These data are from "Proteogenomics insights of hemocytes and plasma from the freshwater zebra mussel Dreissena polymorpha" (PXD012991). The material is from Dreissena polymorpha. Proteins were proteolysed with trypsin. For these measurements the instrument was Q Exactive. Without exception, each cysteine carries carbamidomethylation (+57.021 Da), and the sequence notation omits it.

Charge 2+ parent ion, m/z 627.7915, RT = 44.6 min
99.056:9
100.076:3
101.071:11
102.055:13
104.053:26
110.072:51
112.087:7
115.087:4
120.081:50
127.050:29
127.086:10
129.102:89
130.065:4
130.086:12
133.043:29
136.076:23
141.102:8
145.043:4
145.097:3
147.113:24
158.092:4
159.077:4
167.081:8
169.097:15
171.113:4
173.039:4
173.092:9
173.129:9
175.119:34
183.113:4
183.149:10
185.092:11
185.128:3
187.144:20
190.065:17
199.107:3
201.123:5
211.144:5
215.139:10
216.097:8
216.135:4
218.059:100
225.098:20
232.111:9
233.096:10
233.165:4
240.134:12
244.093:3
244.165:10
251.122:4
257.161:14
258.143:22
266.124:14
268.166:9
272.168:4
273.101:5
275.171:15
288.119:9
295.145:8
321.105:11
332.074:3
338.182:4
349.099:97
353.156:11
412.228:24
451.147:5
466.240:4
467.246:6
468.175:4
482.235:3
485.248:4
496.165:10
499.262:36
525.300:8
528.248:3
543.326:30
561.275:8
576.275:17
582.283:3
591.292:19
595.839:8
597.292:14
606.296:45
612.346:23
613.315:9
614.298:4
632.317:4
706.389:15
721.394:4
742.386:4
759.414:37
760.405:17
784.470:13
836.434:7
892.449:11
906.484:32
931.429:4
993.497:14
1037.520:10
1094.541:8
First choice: CGMFFISHQK [99%]
Share of listed intensity explained: 58%
Bond coverage: 9 of 9
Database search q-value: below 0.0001
Protein match: Transglutaminase-like domain-containing protein (DPMN_165243, A0A9D4EVQ6)
Protein's organism: Dreissena polymorpha
Precursor neutral mass: 1253.568 Da
Order not fixed by the main ion series: none
Labelled peaks: 101.071 = Imm-Q, 104.053 = Imm-M, 110.072 = Imm-H, 120.081 = Imm-F, 129.102 = y1-18, 130.086 = y1-17, 133.043 = a1, 147.113 = y1, 173.129 = internal IS-28, 183.113 = internal IS-18, 190.065 = a2, 201.123 = internal IS, 218.059 = b2, 225.098 = internal SH, 257.161 = y2-18, 258.143 = y2-17, 266.124 = internal HQ, 275.171 = y2, 295.145 = internal FF, 321.105 = a3, 338.182 = internal ISH, 349.099 = b3, 353.156 = internal SHQ, 412.228 = y3, 466.240 = internal ISHQ, 468.175 = a4, 482.235 = y4-17, 485.248 = internal FISH, 496.165 = b4, 499.262 = y4, 612.346 = y5, 742.386 = y6-17, 759.414 = y6, 906.484 = y7, 1037.520 = y8, 1094.541 = y9